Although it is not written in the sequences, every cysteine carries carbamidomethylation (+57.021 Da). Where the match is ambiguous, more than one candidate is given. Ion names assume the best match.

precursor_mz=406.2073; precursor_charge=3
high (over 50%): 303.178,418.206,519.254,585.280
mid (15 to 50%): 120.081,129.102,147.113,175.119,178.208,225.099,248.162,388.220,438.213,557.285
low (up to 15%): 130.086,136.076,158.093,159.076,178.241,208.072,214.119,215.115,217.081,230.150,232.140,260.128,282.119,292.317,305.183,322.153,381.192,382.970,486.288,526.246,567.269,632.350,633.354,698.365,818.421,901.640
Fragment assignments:
- 175.119: y1 +R
- 232.140: y2 +G
- 303.178: y3 +A
- 418.206: y4 +D
- 519.254: y5 +T
- 260.128: y5 2+
- 225.099: b2 +SH
- 282.119: b3 +G
- 381.192: b4 +V
- 438.213: b5 +G
- 585.280: b6 +F
- 698.365: b7 +L
- 158.093: y1-NH3
- 215.115: y2-NH3
- 818.421: y8-H2O
- 567.269: b6-H2O
- 557.285: a6
- 214.119: int(GVG)
- 217.081: int(TD)
- 120.081: imm F
Rank 1: SHGVGFLTDAGR (prob. 0.99)
Error: +0.4 ppm
Matched intensity: 72%
Backbone bonds with an ion: 10 of 11

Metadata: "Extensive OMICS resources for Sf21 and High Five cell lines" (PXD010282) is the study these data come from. Organisms in this study: Spodoptera frugiperda and Trichoplusia ni. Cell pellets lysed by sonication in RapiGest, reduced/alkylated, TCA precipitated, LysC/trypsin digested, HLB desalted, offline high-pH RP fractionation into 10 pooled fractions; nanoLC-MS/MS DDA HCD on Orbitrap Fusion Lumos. Proteolysis: trypsin. Note that fragments of known charge are reported as if singly charged.